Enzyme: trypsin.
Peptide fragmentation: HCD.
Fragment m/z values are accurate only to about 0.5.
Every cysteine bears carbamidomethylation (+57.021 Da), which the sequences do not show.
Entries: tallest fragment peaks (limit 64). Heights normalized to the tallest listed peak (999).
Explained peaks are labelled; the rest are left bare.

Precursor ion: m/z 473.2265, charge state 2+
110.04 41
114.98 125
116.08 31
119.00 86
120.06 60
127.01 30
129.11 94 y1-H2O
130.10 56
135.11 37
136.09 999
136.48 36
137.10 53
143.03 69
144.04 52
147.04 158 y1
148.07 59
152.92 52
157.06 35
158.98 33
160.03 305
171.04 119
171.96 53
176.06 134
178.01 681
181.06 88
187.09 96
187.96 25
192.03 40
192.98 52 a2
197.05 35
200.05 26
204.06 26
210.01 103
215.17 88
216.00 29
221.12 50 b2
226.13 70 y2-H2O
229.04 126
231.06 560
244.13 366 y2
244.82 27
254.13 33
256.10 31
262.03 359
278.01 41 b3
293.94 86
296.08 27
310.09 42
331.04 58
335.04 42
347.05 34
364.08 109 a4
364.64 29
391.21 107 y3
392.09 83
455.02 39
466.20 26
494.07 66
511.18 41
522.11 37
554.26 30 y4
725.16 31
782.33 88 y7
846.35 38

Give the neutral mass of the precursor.
Applying (m/z − 1.00728) × 2 yields 944.438 Da.

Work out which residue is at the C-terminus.
K = lysine.

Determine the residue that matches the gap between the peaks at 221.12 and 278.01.
Gap 56.89: glycine (G), residue mass 57.02.

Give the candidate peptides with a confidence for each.
- YGGNYFPK, 99%

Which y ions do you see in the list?
y1, y2, y3, y4 and y7.